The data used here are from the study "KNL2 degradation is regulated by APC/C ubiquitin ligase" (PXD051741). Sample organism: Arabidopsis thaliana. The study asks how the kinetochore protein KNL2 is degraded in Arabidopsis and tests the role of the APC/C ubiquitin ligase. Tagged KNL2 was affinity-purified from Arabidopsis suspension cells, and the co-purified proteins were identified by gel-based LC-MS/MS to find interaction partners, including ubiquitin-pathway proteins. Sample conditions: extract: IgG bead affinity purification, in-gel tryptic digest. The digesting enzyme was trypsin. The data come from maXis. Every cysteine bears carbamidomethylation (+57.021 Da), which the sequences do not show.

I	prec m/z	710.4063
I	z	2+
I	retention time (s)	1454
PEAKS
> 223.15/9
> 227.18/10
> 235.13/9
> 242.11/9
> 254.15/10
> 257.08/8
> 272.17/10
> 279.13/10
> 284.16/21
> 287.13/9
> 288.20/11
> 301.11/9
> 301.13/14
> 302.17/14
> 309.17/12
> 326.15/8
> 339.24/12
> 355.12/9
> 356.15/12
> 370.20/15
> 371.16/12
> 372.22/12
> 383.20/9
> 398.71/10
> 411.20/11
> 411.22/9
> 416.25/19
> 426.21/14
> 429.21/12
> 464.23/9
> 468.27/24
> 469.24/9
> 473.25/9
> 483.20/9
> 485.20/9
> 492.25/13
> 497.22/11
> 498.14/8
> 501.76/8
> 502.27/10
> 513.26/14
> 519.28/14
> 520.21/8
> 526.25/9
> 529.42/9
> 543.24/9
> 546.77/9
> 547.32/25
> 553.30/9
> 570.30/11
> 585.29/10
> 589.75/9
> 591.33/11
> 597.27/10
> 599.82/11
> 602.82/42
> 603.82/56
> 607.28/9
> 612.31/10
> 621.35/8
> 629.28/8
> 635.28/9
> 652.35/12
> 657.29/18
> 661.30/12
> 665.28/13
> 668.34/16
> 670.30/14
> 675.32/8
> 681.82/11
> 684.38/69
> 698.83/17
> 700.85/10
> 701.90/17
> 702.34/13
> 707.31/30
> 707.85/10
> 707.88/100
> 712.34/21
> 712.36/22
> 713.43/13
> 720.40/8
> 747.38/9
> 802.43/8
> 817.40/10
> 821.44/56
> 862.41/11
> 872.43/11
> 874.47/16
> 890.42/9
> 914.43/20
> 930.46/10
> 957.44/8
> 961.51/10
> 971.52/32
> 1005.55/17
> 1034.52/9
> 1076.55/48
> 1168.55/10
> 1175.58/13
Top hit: STLLALHHSATLR
Conf.: 0.99
Intensity explained: 18%; Bonds covered: 6 of 12; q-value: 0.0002; Measured neutral mass: 1418.798 Da; Order taken from the database: S1-L3, A5-L6, S9-T11, L12-R13
Fragment assignments: 284.16 is b3-H2O, 288.20 is y2, 302.17 is b3, 372.22 is y3-NH3, 411.22 is y7^2, 468.27 is b5-H2O, 547.32 is y5, 684.38 is y6, 701.90 is parent-NH3^2, 821.44 is y7, 1005.55 is y9